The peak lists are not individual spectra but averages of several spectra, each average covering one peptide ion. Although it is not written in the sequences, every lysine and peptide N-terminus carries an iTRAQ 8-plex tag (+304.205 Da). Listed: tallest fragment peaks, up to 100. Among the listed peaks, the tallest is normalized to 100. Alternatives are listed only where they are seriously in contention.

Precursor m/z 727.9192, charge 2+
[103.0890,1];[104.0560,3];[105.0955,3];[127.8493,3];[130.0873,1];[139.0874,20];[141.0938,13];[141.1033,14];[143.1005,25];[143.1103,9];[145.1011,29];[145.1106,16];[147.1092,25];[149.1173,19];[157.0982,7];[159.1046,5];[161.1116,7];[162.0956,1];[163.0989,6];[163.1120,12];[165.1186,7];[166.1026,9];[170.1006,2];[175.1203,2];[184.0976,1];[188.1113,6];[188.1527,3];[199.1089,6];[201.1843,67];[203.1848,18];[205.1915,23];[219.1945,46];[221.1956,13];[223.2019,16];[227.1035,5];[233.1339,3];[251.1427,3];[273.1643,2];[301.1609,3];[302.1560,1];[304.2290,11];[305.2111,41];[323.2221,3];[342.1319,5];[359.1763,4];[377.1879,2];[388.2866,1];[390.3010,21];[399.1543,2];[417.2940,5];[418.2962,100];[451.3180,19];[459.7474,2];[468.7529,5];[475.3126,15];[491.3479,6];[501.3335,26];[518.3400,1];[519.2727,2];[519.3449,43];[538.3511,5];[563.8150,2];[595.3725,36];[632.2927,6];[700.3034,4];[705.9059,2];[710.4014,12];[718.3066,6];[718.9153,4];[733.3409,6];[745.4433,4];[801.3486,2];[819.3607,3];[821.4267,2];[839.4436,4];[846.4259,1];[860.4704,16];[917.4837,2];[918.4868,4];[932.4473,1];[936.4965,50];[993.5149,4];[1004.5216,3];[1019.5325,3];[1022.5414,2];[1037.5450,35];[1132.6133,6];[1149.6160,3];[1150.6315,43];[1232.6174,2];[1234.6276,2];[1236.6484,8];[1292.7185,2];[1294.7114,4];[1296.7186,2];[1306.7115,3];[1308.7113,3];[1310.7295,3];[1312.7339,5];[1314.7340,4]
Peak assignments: cleaved tag 305.2111, internal PED 342.1319, a1 390.3010, internal PEDG 399.1543, b1 418.2962, y1 451.3180, y6-H2O++ 459.7474, y6++ 468.7529, a2 491.3479, b2-H2O 501.3335, y7++ 519.2727, b2 519.3449, y2 538.3511, y3 595.3725, y4 710.4014, precursor-H2O++ 718.9153, b4 745.4433, y5-H2O 821.4267, y5 839.4436, b5 860.4704, b6 917.4837, y6-H2O 918.4868, y6 936.4965, b7 1004.5216, y7-H2O 1019.5325, y7 1037.5450
Top candidate: ITPEDGSK [99%]
Formula: C49[13C]14H107N15[15N]2O21 | Monoisotopic mass: 1453.8238 Da | Backbone bonds with an ion: 7 of 7 | Protein's organism: Escherichia coli

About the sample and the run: The sample originates from Escherichia coli. The peptide ions were fragmented by HCD.